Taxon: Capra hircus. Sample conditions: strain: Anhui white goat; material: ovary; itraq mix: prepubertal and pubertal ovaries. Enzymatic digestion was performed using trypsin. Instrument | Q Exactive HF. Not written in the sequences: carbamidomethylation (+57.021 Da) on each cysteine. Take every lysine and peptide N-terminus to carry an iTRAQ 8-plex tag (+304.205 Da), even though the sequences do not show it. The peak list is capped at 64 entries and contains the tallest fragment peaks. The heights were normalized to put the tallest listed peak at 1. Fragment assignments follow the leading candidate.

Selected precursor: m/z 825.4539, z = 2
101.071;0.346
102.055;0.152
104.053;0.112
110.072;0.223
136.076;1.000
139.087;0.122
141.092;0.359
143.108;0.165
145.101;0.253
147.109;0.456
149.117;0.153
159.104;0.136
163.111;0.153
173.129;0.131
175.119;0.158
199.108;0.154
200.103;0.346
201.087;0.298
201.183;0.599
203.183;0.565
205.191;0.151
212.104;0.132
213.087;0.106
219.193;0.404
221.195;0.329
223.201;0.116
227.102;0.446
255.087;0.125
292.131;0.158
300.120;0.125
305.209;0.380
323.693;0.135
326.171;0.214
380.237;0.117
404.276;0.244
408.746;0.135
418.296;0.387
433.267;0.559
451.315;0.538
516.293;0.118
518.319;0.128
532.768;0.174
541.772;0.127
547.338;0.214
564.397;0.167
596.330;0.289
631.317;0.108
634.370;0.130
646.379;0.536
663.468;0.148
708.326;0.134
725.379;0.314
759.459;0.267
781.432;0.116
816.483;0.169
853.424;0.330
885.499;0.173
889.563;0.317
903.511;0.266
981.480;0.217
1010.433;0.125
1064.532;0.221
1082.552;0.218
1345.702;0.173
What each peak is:
451.315 y(1)
418.296 b(1)
547.338 b(2)
634.370 b(3)
781.432 b(4)
102.055 immonium E
104.053 immonium M
Suggested sequence: LESFMETGK
Probability: 90%
Modified residues: only the fixed ones
Elemental formula: C59[13C]14H120N16[15N]2O22S
Monoisotopic mass: 1648.8956 Da
Error: -1.4 ppm
Intensity explained: 10%
Bond coverage: 5 of 8
Neutral mass: 1648.893 Da
Order taken from the database: M5-G8